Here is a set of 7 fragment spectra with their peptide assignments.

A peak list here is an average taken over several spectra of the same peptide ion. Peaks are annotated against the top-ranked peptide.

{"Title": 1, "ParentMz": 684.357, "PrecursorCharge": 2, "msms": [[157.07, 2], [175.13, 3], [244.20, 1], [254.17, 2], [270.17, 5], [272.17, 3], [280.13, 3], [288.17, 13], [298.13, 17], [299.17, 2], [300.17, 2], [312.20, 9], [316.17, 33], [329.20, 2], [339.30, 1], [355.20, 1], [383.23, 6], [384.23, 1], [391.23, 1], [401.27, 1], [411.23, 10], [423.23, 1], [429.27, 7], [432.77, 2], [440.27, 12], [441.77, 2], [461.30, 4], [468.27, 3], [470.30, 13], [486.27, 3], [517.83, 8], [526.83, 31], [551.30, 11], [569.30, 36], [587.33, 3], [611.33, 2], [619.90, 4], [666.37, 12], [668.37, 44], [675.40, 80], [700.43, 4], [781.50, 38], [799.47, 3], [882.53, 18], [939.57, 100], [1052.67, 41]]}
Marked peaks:
175.13	y1
312.20	y2
440.27	y3
569.30	y4
668.37	y5
781.50	y6
882.53	y7
441.77	y7^2
939.57	y8
470.30	y8^2
1052.67	y9
526.83	y9^2
619.90	y10^2
316.17	b2
429.27	b3
486.27	b4
587.33	b5
700.43	b6
799.47	b7
551.30	y4-H2O
461.30	y8-H2O^2
517.83	y9-H2O^2
298.13	b2-H2O
411.23	b3-H2O
468.27	b4-H2O
288.17	a2
401.27	a3
675.40	precursor-H2O^2
Suggested sequence: EWIGTLVEQHR
How sure: 99%
Modifications: none | Calculated monoisotopic mass: 1366.6993 Da

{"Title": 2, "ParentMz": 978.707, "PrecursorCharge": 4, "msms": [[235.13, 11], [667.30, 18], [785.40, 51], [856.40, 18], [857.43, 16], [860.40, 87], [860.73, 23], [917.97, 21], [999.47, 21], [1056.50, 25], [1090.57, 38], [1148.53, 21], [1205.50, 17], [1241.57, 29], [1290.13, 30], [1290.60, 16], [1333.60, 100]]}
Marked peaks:
785.40	y9
856.40	y10
1090.57	y12
917.97	y19^2
999.47	y20^2
1056.50	y21^2
1241.57	y25^2
1290.13	y26^2
860.40	y26^3
1148.53	b11
1205.50	b12
1333.60	b13
667.30	b13^2 or y14^2
Suggested sequence: SPSTSSTIHSYGQPPTTANYGSQTEELPHAPSGPAGSGR
How sure: 90%
Modifications: none | Calculated monoisotopic mass: 3910.7994 Da

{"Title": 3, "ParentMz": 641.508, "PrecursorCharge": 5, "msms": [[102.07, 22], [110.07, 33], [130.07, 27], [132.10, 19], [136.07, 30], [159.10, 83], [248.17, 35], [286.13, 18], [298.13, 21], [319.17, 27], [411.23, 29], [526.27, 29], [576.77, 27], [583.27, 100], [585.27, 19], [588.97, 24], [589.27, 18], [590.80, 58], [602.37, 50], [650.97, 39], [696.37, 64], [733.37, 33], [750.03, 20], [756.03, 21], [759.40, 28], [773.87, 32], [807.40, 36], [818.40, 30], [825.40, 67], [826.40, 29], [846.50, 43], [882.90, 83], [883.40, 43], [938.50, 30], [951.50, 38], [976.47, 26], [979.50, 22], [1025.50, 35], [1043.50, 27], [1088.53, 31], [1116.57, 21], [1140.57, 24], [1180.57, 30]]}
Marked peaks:
248.17	y2
411.23	y3
526.27	y4
583.27	y5
696.37	y6
825.40	y7
938.50	y8
1025.50	y9
1140.57	y10
1043.50	b9
1180.57	b10
590.80	b10^2
733.37	b13^2
818.40	b15^2
882.90	b16^2
588.97	b16^3
650.97	b17^3
756.03	b20^3
130.07	y1-NH3
807.40	y7-H2O
773.87	b14-H2O^2
286.13	b2-H2O or b5^2
110.07	immonium H
136.07	immonium Y
159.10	immonium W
826.40	y7 13C
Suggested sequence: M[Oxidation]RPIGHDGYHPTSVAEWLDSIELGDYTK
How sure: 99%
Modifications: oxidation on M1 | Calculated monoisotopic mass: 3202.5030 Da

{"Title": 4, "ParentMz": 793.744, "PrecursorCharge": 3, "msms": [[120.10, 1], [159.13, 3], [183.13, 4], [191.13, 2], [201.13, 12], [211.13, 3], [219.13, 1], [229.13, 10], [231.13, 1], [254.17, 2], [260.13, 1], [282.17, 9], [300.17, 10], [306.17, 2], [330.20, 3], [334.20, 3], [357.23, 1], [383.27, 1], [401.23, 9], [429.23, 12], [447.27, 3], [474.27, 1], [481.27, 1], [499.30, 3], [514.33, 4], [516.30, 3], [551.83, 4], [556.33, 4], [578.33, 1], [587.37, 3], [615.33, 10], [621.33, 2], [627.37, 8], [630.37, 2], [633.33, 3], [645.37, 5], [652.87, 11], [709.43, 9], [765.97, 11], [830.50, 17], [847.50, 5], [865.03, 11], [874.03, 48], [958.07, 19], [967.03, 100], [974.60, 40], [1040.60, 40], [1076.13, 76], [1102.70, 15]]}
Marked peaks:
499.30	y4
556.33	y5
627.37	y6
974.60	y9
1102.70	y10
551.83	y10^2
652.87	y12^2
709.43	y13^2
765.97	y14^2
830.50	y15^2
874.03	y16^2
967.03	y17^2
645.37	y17^3
1040.60	y18^2
1076.13	y19^2
229.13	b2
300.17	b3
447.27	b4
633.33	b5
865.03	y16-H2O^2
958.07	y17-H2O^2
211.13	b2-H2O
282.17	b3-H2O
429.23	b4-H2O
615.33	b5-H2O
201.13	a2
120.10	immonium F
159.13	immonium W
Suggested sequence: EVAFWSELLAMKPLHAGHTEL
How sure: 99%
Modifications: none | Calculated monoisotopic mass: 2378.2093 Da

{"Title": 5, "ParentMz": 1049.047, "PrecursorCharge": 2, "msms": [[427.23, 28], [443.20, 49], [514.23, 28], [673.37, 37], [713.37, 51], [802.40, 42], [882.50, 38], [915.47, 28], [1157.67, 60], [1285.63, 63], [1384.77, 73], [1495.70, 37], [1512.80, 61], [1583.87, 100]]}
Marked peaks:
673.37	y5
802.40	y6
915.47	y7
1157.67	y9
1285.63	y10
1384.77	y11
1512.80	y12
1583.87	y13
443.20	b4
514.23	b5
713.37	b7
Suggested sequence: DVDLAAQVQELLEFLHEK
How sure: 99%
Modifications: none | Calculated monoisotopic mass: 2096.0790 Da

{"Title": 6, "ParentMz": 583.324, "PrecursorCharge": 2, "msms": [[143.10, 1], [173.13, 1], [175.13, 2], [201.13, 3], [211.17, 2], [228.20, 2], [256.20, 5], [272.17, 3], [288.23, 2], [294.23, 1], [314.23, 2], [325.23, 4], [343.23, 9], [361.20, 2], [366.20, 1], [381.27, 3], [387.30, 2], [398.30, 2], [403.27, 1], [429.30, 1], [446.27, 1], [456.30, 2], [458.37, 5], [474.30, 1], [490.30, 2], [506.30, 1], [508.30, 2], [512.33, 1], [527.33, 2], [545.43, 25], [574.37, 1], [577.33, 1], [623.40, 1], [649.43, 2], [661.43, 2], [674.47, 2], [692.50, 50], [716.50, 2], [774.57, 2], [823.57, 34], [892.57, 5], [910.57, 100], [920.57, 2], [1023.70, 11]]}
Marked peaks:
175.13	y1
288.23	y2
387.30	y3
458.37	y4
545.43	y5
692.50	y6
823.57	y7
910.57	y8
1023.70	y9
256.20	b3
343.23	b4
474.30	b5
674.47	y6-H2O
892.57	y8-H2O
325.23	b4-H2O
Suggested sequence: AAISMFSAVIR
How sure: 99%
Modifications: none | Calculated monoisotopic mass: 1164.6325 Da

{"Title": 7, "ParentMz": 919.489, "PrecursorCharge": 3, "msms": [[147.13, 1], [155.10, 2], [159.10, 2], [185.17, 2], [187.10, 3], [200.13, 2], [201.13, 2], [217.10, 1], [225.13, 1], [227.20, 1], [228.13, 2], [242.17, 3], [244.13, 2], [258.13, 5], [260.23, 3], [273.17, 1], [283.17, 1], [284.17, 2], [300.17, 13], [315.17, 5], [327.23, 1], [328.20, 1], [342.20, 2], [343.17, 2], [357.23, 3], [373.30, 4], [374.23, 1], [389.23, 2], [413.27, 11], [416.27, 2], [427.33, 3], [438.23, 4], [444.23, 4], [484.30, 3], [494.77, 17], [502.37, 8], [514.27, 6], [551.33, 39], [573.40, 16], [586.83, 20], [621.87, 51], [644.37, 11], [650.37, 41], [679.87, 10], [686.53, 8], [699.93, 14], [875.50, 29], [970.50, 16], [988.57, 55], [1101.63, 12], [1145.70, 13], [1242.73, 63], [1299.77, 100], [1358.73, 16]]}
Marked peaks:
147.13	y1
260.23	y2
373.30	y3
187.10	y3^2
502.37	y4
573.40	y5
686.53	y6
1145.70	y10
1242.73	y11
621.87	y11^2
1299.77	y12
650.37	y12^2
699.93	y13^2
242.17	b2
514.27	b5
875.50	b8
438.23	b8^2
988.57	b9
494.77	b9^2
1101.63	b10
551.33	b10^2
586.83	b11^2
1358.73	b13
679.87	b13^2
644.37	b6-NH3
970.50	b9-H2O or b19-H2O^2
374.23	y3 13C
Suggested sequence: LQGSQFDVILADAVGPC[Carbamidomethyl]GELLAELLK
How sure: 99%
Modifications: carbamidomethylation on C17 | Calculated monoisotopic mass: 2755.4466 Da

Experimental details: organism=Rattus norvegicus. Ion dissociation was performed by CID. Fragment m/z values are accurate only to about 0.5.